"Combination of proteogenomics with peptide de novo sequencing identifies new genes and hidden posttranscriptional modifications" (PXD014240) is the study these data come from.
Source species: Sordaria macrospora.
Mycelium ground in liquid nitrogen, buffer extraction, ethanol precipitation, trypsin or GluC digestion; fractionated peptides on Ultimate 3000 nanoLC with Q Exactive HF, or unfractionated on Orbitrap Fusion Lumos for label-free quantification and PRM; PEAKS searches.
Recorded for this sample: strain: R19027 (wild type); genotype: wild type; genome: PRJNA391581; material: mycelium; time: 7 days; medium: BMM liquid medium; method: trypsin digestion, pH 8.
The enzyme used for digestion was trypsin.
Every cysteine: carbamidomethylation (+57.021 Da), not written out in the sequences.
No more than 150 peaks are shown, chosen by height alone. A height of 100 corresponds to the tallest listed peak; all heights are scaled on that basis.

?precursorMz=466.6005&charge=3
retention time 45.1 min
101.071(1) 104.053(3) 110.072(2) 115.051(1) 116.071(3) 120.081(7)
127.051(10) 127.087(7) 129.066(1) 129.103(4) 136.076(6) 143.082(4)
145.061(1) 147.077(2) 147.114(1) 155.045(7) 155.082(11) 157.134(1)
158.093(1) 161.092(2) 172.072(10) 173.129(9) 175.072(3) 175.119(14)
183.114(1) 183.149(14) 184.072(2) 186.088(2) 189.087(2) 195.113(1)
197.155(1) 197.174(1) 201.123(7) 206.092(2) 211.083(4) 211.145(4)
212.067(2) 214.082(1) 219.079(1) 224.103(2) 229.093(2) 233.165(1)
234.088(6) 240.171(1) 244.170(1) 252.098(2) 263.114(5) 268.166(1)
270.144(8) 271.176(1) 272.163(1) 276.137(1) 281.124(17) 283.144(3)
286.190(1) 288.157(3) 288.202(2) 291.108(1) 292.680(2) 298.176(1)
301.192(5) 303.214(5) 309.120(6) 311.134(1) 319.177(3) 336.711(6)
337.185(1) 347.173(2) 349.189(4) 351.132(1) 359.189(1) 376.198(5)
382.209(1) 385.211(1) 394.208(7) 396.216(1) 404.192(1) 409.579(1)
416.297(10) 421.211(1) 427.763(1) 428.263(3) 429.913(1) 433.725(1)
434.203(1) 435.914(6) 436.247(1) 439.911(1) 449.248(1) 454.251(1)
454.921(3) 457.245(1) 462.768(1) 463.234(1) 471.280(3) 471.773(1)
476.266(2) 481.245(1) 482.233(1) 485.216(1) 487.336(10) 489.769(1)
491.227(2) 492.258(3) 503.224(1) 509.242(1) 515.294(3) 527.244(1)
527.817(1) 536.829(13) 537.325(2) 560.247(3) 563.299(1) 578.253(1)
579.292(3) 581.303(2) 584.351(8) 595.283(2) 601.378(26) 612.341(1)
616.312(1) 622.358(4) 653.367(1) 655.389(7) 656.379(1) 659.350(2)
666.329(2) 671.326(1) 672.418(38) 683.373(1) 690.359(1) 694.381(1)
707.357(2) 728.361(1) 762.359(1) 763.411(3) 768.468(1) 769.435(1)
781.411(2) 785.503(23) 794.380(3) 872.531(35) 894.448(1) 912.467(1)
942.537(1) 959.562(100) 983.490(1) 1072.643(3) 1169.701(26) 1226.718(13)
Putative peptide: GNGPISSLANALKR (0.99)
Mods: none
Share of listed intensity explained: 70%
Cleavages seen: 12 of 13
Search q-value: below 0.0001
From protein: 2-isopropylmalate synthase (SMACR_05453, A0A8S8ZLV2)
Residues: 503-516
Neutral mass: 1396.780 Da
Stretches of unproven order: G1-N2
Ion assignments:
int GP-CO 127.09
int SS-CO 147.08
b2-NH3 155.05
int GP 155.08
y1-NH3 158.09
b2 172.07
int IS-CO 173.13
int SS 175.07
y1 175.12
int IS-H2O 183.11
int PI-CO 183.15
int AN 186.09
int IS 201.12
b3-H2O 211.08
int PI 211.15
b3-NH3 212.07
b3 229.09
y4²⁺ 244.17
int GPI 268.17
int ISS-H2O 270.14
int SLA 272.16
y2-NH3 286.19
int ISS 288.16
y5-NH3²⁺ 292.68
int PIS 298.18
y5²⁺ 301.19
y2 303.21
b4-NH3 309.12
y6²⁺ 336.71
int NGPI 382.21
int PISS 385.21
y12³⁺ 409.58
y3 416.30
y8-H2O²⁺ 427.76
y9-H2O²⁺ 471.28
y9-NH3²⁺ 471.77
y4 487.34
y10-H2O²⁺ 527.82
y10²⁺ 536.83
y5-NH3 584.35
b7-H2O 595.28
y5 601.38
b13²⁺ 612.34
y6-NH3 655.39
y6 672.42
y7-NH3 768.47
y7 785.50
y8 872.53
y9-NH3 942.54
y9 959.56
y10 1072.64
y11 1169.70
y12 1226.72
Likely also present: STGVHVLSMAASGSSGM[Oxidation]LR (4+), giving b2 189.09, y2 288.20, b5 482.23, y4 492.26, y5 579.29, b6 581.30, b9 912.47